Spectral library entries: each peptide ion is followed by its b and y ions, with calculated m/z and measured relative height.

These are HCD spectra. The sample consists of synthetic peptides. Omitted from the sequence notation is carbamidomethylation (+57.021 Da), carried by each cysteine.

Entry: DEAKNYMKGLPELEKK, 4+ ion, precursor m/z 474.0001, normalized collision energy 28
138.108=109 [y2++]
147.113=327 [y1]
245.077=599 [b2]
259.171=490 [y4++]
275.208=327 [y2]
316.114=73 [b3]
372.219=436 [y6++]
391.562=54 [y10+++]
404.250=400 [y3]
416.541=36 [b11+++]
444.209=54 [b4]
457.271=145 [y8++]
517.334=654 [y4]
519.240=91 [b9++]
521.319=254 [y9++]
526.629=164 [y13+++]
550.308=763 [y14+++]
575.782=999 [b10++]
586.839=73 [y10++]
624.308=54 [b11++]
646.377=200 [y5]
688.829=527 [b12++]
721.315=182 [b6]
725.392=200 [y12++]
743.430=200 [y6]
852.356=109 [b7]

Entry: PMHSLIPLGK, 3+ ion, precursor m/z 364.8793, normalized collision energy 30
147.113=140 [y1]
183.583=20 [b3++]
204.134=899 [y2]
207.639=360 [y4++]
227.099=90 [b4++]
229.101=20 [b2]
283.641=40 [b5++]
317.218=450 [y3]
364.239=10 [y7++]
366.159=180 [b3]
388.710=10 [b7++]
414.271=999 [y4]
453.191=400 [b4]
527.355=70 [y5]
566.276=320 [b5]
679.360=60 [b6]
727.471=10 [y7]

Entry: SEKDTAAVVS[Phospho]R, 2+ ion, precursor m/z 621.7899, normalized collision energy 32
175.119=340 [y1]
217.082=440 [b2]
345.177=210 [b3]
460.204=999 [b4]
561.251=270 [b5]
632.289=170 [b6]
783.376=230 [y7]
802.394=160 [b8]
898.403=250 [y8]

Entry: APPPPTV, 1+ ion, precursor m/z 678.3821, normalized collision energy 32
169.097=50 [b2]
219.134=20 [y2]
266.150=40 [b3]
316.187=120 [y3]
363.203=30 [b4]
413.239=460 [y4]
510.292=999 [y5]
607.345=20 [y6]

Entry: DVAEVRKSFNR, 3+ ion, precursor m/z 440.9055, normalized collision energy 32
175.119=40 [y1]
215.103=60 [b2]
404.233=10 [y6++]
453.767=260 [y7++]
518.288=150 [y8++]
523.262=30 [y4]
553.807=999 [y9++]
603.341=20 [y10++]
651.357=30 [y5]

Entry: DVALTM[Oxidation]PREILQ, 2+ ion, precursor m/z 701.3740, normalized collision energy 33
147.076=689 [y1]
215.103=899 [b2]
260.160=270 [y2]
286.140=999 [b3]
399.224=90 [b4]
500.271=60 [b5]
502.266=20 [y8++]
558.808=10 [y9++]
647.307=20 [b6]
658.388=30 [y5]
744.360=50 [b7]
755.441=869 [y6]
902.476=220 [y7]
1003.524=460 [y8]
1029.503=50 [b9]
1116.608=130 [y9]
1142.587=80 [b10]
1187.645=130 [y10]
1255.672=70 [b11]

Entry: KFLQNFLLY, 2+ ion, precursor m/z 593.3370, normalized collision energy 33
182.081=999 [y1]
276.171=20 [b2]
295.165=529 [y2]
316.182=70 [b5++]
389.255=70 [b3]
389.716=90 [b6++]
446.258=20 [b7++]
517.313=130 [b4]
631.356=519 [b5]
778.425=809 [b6]
891.509=959 [b7]
1004.593=320 [b8]

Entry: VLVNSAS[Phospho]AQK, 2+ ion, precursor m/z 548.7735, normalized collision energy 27
147.113=100 [y1]
213.160=999 [b2]
275.171=20 [y2]
312.228=120 [b3]
346.208=40 [y3]
393.163=10 [y7++]
426.271=30 [b4]
442.697=100 [y8++]
499.239=30 [y9++]
513.207=90 [y4]
584.244=40 [y5]
671.276=190 [y6]
785.319=569 [y7]
884.387=779 [y8]
997.471=110 [y9]

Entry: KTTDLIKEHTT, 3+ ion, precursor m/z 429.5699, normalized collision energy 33
120.066=999 [y1]
221.113=483 [y2]
230.150=129 [b2]
308.158=97 [y5++]
331.198=32 [b3]
358.172=354 [y3]
364.701=97 [y6++]
421.243=193 [y7++]
446.225=516 [b4]
478.756=193 [y8++]
487.215=193 [y4]
529.280=354 [y9++]
533.798=354 [b9++]
559.309=483 [b5]
579.804=354 [y10++]
584.322=64 [b10++]
615.310=805 [y5]
672.393=64 [b6]
728.394=226 [y6]
841.478=64 [y7]
956.505=129 [y8]

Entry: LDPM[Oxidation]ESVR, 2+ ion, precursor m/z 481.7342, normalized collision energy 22
229.118=80 [b2]
367.679=999 [y6++]
425.192=40 [y7++]
734.350=150 [y6]
849.377=10 [y7]

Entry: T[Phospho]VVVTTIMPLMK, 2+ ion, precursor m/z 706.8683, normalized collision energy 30
147.113=120 [y1]
278.153=70 [y2]
281.090=170 [b2]
380.158=190 [b3]
488.290=579 [y4]
619.331=270 [y5]
732.415=220 [y6]
833.462=410 [y7]
934.510=979 [y8]
1033.578=999 [y9]
1132.647=300 [y10]
1231.715=90 [y11]

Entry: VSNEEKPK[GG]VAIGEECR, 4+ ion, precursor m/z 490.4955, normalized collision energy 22
175.119=50 [y1]
187.108=160 [b2]
232.600=20 [y3++]
301.151=30 [b3]
325.632=220 [y5++]
335.150=160 [y2]
382.174=100 [y6++]
399.547=130 [b10+++]
430.193=60 [b4]
437.242=120 [b11+++]
456.249=60 [b12+++]
464.192=420 [y3]
499.263=50 [b13+++]
513.764=50 [b8++]
542.277=40 [b14+++]
559.236=40 [b5]
591.625=190 [y14+++]
593.235=210 [y4]
598.817=330 [b10++]
620.635=599 [y15+++]
636.822=120 [y10++]
650.256=999 [y5]
655.359=170 [b11++]
683.870=100 [b12++]
748.391=60 [b13++]
763.340=120 [y6]
765.391=80 [y12++]
829.912=50 [y13++]
834.377=60 [y7]

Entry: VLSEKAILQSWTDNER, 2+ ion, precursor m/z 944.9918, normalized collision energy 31
175.119=120 [y1]
213.160=140 [b2]
418.204=290 [y3]
533.231=90 [y4]
557.329=80 [b5]
628.366=569 [b6]
634.279=120 [y5]
730.878=330 [y12++]
741.451=340 [b7]
795.400=120 [y13++]
820.358=230 [y6]
838.916=430 [y14++]
854.535=240 [b8]
895.458=110 [y15++]
907.390=639 [y7]
1035.449=649 [y8]
1148.533=999 [y9]
1261.617=719 [y10]
1332.654=719 [y11]